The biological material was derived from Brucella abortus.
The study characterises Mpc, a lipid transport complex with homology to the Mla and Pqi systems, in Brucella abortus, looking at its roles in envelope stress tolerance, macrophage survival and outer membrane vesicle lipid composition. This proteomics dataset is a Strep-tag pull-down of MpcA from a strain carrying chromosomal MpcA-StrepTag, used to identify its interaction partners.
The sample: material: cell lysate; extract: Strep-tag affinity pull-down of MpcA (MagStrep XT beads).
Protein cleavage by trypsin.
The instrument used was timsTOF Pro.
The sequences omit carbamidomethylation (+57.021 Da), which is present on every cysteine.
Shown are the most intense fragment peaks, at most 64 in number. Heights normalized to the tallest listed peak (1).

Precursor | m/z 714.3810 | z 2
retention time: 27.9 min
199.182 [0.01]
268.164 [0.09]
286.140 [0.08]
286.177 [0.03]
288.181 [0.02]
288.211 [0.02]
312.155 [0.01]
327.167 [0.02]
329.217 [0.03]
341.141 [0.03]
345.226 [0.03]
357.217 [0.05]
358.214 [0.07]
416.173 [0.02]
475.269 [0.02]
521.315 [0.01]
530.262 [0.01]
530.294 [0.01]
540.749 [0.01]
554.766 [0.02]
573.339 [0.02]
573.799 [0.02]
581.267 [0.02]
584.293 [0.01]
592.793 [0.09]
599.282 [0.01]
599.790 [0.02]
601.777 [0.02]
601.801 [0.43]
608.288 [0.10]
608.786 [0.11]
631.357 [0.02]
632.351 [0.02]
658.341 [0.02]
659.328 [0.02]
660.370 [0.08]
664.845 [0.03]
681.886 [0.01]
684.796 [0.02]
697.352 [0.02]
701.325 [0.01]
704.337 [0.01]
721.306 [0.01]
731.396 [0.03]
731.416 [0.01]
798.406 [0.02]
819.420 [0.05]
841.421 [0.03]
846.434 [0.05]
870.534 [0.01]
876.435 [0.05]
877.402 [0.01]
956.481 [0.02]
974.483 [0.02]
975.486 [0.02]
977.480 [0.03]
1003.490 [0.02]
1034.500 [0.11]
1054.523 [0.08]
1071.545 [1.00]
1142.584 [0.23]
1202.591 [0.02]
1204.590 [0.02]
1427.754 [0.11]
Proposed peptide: VSVAPQDASVEGLR
Conf.: very high
Monoisotopic mass: 1426.7416 Da; Explained intensity: 53%; Bonds covered: 8 of 13; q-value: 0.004; Source protein: Phage-related protein (BruAb1_1862, Q57B10); Observed mass: 1426.747 Da; Peptide ends: one end was not made by the enzyme; Residues the ladder does not order: S2-V3, P5-Q6, V10-E11, G12-R14
Fragment assignments: 345.226 y3 | 573.339 y5 | 660.370 y6 | 846.434 y8 | 1071.545 y10 | 1142.584 y11 | 664.845 y13^2+ | 286.177 b3 | 357.217 b4 | 697.352 b7 | 956.481 y9-H2O | 1054.523 y10-NH3 | 268.164 b3-H2O | 329.217 a4 | 1427.754 parent | 286.140 int VEG